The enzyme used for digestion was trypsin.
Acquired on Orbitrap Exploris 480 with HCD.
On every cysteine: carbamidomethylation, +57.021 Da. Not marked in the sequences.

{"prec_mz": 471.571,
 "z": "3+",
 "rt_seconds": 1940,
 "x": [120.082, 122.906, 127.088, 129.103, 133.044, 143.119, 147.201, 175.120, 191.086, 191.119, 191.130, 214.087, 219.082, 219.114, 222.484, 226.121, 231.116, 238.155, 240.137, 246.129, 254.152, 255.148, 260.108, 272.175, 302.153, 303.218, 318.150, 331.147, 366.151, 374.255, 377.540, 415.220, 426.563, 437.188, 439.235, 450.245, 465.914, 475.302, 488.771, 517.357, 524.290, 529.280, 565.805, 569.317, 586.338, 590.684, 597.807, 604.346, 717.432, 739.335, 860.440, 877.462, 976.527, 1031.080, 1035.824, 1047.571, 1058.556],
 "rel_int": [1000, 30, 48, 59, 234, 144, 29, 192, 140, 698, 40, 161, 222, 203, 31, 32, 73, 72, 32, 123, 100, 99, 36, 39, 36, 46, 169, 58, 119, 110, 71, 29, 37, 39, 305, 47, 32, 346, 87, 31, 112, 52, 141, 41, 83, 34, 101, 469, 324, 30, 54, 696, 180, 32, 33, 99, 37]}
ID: AFM[+15.9949]AVCIETAKR (0.99)
Molecular formula: C60H101N17O18S2; Residues the ladder does not order: A1-F2
Fragment assignments:
175.120 y1
303.218 y2
374.255 y3
475.302 y4
238.155 y4(2+)
604.346 y5
717.432 y6
877.462 y7
439.235 y7(2+)
976.527 y8
488.771 y8(2+)
1047.571 y9
524.290 y9(2+)
597.807 y10(2+)
219.114 b2
366.151 b3
437.188 b4
586.338 y5-H2O
860.440 y7-NH3
565.805 y10-CH4SO(2+)
302.153 b3-CH4SO
191.119 a2
450.245 precursor-CH4SO(3+)
191.086 int. M[+15.9949]A-CO
219.082 int. M[+15.9949]A
260.108 int. VC
318.150 int. M[+15.9949]AV
331.147 int. AVC
415.220 int. IETA
120.082 F immonium
133.044 C(cam) immonium